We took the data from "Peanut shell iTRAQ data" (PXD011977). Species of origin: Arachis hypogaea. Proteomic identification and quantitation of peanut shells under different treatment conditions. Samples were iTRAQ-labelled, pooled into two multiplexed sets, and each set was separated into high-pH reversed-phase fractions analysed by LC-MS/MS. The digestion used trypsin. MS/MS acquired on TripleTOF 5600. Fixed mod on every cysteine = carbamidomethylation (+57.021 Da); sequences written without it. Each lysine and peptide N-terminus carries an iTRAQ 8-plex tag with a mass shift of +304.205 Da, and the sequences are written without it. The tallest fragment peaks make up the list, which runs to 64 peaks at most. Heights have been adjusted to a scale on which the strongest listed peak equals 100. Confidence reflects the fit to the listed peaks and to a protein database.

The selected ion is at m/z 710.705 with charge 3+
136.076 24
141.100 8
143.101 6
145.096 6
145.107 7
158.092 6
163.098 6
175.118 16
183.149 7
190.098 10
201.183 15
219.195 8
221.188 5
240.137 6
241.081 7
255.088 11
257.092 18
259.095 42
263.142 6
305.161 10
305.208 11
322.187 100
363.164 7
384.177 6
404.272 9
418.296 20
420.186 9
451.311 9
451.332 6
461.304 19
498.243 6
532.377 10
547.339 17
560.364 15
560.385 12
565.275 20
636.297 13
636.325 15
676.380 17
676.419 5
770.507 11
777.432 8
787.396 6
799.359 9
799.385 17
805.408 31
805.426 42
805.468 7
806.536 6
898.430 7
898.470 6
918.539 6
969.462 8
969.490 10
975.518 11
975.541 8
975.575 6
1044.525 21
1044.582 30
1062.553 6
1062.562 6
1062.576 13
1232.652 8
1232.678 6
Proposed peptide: IEEELGSVRYAGEAFR (confident)
Bonds covered: 9 of 15; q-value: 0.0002; Precursor neutral mass: 2129.093 Da; Order not fixed by the main ion series: L5-G6, R9-A14
Fragment matches: 136.076 imm. Y; 158.092 y1-NH3; 175.118 y1; 305.161 y2-NH3; 322.187 y2; 418.296 b1; 547.339 b2; 676.380 b3; 777.432 a4; 805.426 b4; 969.490 y8; 975.541 b6; 1062.562 b7